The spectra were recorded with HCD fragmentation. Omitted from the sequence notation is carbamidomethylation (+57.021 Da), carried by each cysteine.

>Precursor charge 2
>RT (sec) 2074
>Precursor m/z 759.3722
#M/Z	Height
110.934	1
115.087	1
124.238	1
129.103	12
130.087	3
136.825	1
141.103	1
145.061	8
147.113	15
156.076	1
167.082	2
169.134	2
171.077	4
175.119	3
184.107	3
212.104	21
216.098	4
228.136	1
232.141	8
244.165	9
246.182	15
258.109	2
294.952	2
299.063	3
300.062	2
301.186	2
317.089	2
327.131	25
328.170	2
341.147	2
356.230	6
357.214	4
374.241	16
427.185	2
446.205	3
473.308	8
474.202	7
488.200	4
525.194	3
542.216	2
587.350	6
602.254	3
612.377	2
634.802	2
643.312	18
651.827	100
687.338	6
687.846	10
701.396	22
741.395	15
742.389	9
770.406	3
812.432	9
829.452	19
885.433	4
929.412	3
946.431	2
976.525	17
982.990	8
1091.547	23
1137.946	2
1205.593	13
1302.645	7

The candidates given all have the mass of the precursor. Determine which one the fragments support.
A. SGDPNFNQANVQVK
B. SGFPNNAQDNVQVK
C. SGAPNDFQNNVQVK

C, i.e. SGAPNDFQNNVQVK. Matched b and y ion counts: 7 for A, 7 for B and 16 for C.

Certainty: 0.99
Peak assignments: 147.113 (y1) | 246.182 (y2) | 374.241 (y3) | 473.308 (y4) | 587.350 (y5) | 701.396 (y6) | 829.452 (y7) | 976.525 (y8) | 1091.547 (y9) | 1205.593 (y10) | 1302.645 (y11) | 651.827 (y11++) | 687.338 (y12++) | 145.061 (b2) | 216.098 (b3) | 542.216 (b6) | 129.103 (y1-H2O) | 130.087 (y1-NH3) | 356.230 (y3-H2O) | 357.214 (y3-NH3) | 812.432 (y7-NH3) | 643.312 (y11-NH3++) | 525.194 (b6-NH3) | 184.107 (internal-PN-CO) | 212.104 (internal-PN) | 228.136 (internal-VQ) | 327.131 (internal-PND) | 474.202 (internal-PNDF) | 602.254 (internal-PNDFQ)